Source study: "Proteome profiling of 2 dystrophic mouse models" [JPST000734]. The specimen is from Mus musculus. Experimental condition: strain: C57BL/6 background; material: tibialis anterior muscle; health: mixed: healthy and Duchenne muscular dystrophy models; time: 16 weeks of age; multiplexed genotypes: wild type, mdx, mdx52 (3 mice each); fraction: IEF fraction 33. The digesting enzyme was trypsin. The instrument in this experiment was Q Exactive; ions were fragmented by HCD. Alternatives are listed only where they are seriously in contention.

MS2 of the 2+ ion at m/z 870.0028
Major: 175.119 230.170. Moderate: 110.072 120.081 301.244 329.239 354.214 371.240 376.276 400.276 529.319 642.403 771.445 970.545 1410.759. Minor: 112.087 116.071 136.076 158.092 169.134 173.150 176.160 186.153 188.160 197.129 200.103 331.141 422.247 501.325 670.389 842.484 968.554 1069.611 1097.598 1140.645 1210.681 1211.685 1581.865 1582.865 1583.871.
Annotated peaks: 175.12: y1 +R; 371.24: y3 +PV; 670.39: y6 +AVE; 968.55: y9 +AQV; 1097.60: y10 +E; 1210.68: y11 +L; 1410.76: y13 +AE; 329.24: b1 +(tmt)-V; 400.28: b2 +A; 529.32: b3 +E; 642.40: b4 +L; 771.45: b5 +E; 842.48: b6 +A; 970.55: b7 +Q; 1069.61: b8 +V; 1140.65: b9 +A; 158.09: y1-NH3; 354.21: y3-NH3; 301.24: a1; 501.33: a3; 169.13: internal PV-CO; 197.13: internal PV; 200.10: internal AQ; 112.09: immonium R-NH3; 230.17: tag ion
Top candidate: (tmt)-VAELEAQVAVEPVR (confidence 0.99)
Chemical formula: C74[13C]4H132N19[15N]O24 | Precursor error: +4.7 ppm | Explained intensity: 76% | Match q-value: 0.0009 | Taxon: Mus musculus | Order not fixed by the main ion series: V10-E11, P12-V13